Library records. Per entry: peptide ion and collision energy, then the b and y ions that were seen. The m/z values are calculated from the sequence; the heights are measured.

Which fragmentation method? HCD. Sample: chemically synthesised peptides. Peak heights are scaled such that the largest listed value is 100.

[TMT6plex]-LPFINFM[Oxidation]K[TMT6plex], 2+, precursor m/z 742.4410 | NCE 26
343.2543 100 b1
376.2757 5 y1
440.3070 2 b2
523.3112 3 y2
571.3175 28 y7²⁺
587.3754 3 b3
670.3796 3 y3
700.4595 7 b4
784.4225 8 y4
814.5024 3 b5
897.5065 4 y5
961.5709 2 b6
1044.5750 3 y6
1108.6062 2 b7
1141.6277 82 y7

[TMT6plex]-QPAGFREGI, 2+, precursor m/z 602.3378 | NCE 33
132.1019 3 y1
189.1234 6 y2
318.1660 2 y3
358.2288 100 b1
423.7271 3 y8²⁺
443.7585 18 b6²⁺
455.2816 1 b2
474.2671 1 y4
508.2798 7 b7²⁺
526.3187 9 b3
536.7905 5 b8²⁺
583.3401 10 b4
621.3355 2 y5
678.3569 4 y6
730.4086 8 b5
749.3940 2 y7
846.4468 93 y8

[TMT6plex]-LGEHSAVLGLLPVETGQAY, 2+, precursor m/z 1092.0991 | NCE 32
182.0812 4 y1
253.1183 3 y2
343.2543 2 b1
381.1768 2 y3
400.2757 1 b2
529.3184 7 b3
539.2460 7 y5
547.3138 100 b9²⁺
603.8558 60 b10²⁺
660.3979 33 b11²⁺
666.3773 9 b4
668.2886 4 y6
708.9243 6 b12²⁺
753.4092 10 b5
758.4584 5 b13²⁺
822.9797 5 b14²⁺
824.4464 19 b6
864.4098 30 y8
873.5036 2 b15²⁺
902.0143 2 b16²⁺
923.5148 31 b7
966.0436 3 b17²⁺
977.4938 6 y9
1001.5622 4 b18²⁺
1036.5989 25 b8
1093.6204 22 b9
1206.7043 47 b10
1319.7885 59 b11
1515.9097 3 b13
1644.9523 2 b14

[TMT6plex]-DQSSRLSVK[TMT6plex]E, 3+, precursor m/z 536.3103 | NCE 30
148.0604 7 y1
345.1971 99 b1
402.2141 65 b5²⁺
458.7561 8 b6²⁺
473.2557 12 b2
502.2721 13 b7²⁺
505.3183 48 y2
524.3217 11 y7²⁺
551.8063 10 b8²⁺
560.2878 18 b3
567.8376 11 y8²⁺
604.3867 22 y3
631.8669 100 y9²⁺
647.3198 7 b4
691.4188 43 y4
804.5028 23 y5

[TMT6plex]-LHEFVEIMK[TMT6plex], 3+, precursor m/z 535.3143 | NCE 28
240.6602 4 b2²⁺
254.1617 7 y2²⁺
305.1815 42 b3²⁺
310.7038 5 y3²⁺
343.2543 2 b1
376.2757 45 y1
378.7157 100 b4²⁺
428.2499 43 b5²⁺
480.3132 9 b2
492.7712 97 b6²⁺
507.3162 68 y2
549.3133 11 b7²⁺
609.3558 12 b3
620.4003 24 y3
749.4429 22 y4
756.4242 9 b4
848.5113 5 y5
855.4926 5 b5
984.5352 7 b6

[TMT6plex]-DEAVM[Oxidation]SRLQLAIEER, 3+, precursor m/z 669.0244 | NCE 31
175.1190 43 y1
304.1616 100 y2
617.3253 14 y5
644.3453 14 b4
730.4094 29 y6
730.8981 14 y12²⁺
786.9345 14 b12²⁺
851.4558 71 b13²⁺
915.9771 14 b14²⁺

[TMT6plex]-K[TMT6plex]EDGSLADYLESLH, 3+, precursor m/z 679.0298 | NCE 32
156.0768 100 y1
269.1608 11 y2
356.1928 9 y3
358.7390 2 b2²⁺
416.2525 23 b3²⁺
444.7632 4 b4²⁺
485.2354 3 y4
488.2792 4 b5²⁺
544.8212 8 b6²⁺
580.3398 11 b7²⁺
598.3195 2 y5
637.8533 79 b8²⁺
719.3849 59 b9²⁺
761.3828 3 y6
775.9269 32 b10²⁺
831.4976 4 b3
840.4482 35 b11²⁺
883.9643 27 b12²⁺
940.5063 8 b13²⁺
1204.5845 2 y11
1274.6992 3 b8

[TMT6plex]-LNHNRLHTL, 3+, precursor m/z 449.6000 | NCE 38
132.1019 22 y1
233.1496 29 y2
297.6817 13 b3²⁺
343.2543 21 b1
354.7032 11 b4²⁺
370.2085 3 y3
432.7537 100 b5²⁺
457.2972 66 b2
489.2957 28 b6²⁺
557.8252 42 b7²⁺
594.3561 18 b3
639.3937 3 y5
708.3990 7 b4
753.4366 11 y6
977.5842 4 b6

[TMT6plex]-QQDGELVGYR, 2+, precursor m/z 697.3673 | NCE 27
175.1190 25 y1
338.1823 2 y2
358.2288 23 b1
395.2037 8 y3
486.2874 9 b2
494.2722 6 y4
601.3143 94 b3
607.3562 27 y5
658.3358 4 b4
736.3988 1 y6
787.3784 38 b5
793.4203 100 y7
900.4624 25 b6
908.4472 10 y8
999.5308 27 b7
1036.5059 21 y9
1056.5522 17 b8
1219.6156 15 b9